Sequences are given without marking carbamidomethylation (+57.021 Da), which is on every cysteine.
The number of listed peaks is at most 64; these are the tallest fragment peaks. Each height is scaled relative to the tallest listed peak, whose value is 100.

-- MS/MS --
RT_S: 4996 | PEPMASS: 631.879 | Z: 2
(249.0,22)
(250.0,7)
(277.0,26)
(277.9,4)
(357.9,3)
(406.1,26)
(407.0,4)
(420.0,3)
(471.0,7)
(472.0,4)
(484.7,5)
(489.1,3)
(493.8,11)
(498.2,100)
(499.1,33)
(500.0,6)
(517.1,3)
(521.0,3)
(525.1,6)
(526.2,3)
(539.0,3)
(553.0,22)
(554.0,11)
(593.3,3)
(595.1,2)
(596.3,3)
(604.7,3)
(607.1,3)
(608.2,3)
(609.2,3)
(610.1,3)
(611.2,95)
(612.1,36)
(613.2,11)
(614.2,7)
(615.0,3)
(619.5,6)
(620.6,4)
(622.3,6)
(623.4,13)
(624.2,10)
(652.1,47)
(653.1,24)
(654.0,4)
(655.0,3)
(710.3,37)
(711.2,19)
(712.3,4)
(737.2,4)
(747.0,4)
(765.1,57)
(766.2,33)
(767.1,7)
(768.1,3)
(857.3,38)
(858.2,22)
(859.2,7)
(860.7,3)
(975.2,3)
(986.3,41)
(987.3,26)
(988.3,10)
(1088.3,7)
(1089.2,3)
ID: YLEFVLPLIR
Posterior probability: 0.99
Modified residues: none | Molecular formula: C63H99N13O14 | Cleavages seen: 5 of 9 | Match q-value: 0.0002 | Residues the ladder does not order: Y1-L2, P7-R10
Fragment annotation: 249.0 (a_2), 277.0 (b_2), 406.1 (b_3), 407.0 (b_3 iso1), 493.8 (y_8²⁺), 498.2 (y_4), 499.1 (y_4 iso1), 525.1 (a_4), 553.0 (b_4), 593.3 (y_5-H2O), 611.2 (y_5), 612.1 (y_5 iso1), 652.1 (b_5), 653.1 (b_5 iso1), 710.3 (y_6), 711.2 (y_6 iso1), 737.2 (a_6), 765.1 (b_6), 766.2 (b_6 iso1), 857.3 (y_7), 858.2 (y_7 iso1), 986.3 (y_8), 987.3 (y_8 iso1)

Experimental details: Digestion was done with trypsin. Precursors were fragmented using CID. Fragment masses are of low resolution, good to about 0.5 m/z.